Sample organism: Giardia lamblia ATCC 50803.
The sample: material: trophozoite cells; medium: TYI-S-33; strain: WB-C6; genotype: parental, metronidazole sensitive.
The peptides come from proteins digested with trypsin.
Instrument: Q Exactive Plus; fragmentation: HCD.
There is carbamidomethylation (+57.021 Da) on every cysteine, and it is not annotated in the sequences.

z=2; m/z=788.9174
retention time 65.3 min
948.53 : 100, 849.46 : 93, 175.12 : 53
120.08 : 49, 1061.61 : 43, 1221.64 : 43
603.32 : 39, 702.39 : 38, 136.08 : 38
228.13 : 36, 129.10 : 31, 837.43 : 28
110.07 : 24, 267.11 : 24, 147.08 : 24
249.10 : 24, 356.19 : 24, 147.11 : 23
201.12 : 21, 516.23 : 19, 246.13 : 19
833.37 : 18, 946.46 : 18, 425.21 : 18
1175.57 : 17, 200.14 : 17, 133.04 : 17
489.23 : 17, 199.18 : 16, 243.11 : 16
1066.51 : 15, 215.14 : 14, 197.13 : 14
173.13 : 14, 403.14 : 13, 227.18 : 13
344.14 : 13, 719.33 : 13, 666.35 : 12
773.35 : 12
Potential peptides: {"INQCIVFVNSVQR": "99%"}
PTMs: only the fixed ones; Molecular formula: C68H113N21O20S; Error: +0.7 ppm; Matched intensity: 57%; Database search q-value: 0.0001; From protein: ATP-dependent RNA helicase p54 (GL50803_002098, A8BG41); Protein positions: 264-276; Species: Giardia intestinalis; Observed mass: 1575.820 Da; Stretches of unproven order: I1-N2, N9-Q12
Interpreted peaks: 120.08 imm(F) | 133.04 imm(C(cam)) | 175.12 y1 | 200.14 a2 | 228.13 b2 | 243.11 internal-NQ | 356.19 b3 | 403.14 internal-NQC | 516.23 b4 | 603.32 y5 | 666.35 y11-H2O 2+ | 702.39 y6 | 849.46 y7 | 948.53 y8 | 1061.61 y9 | 1221.64 y10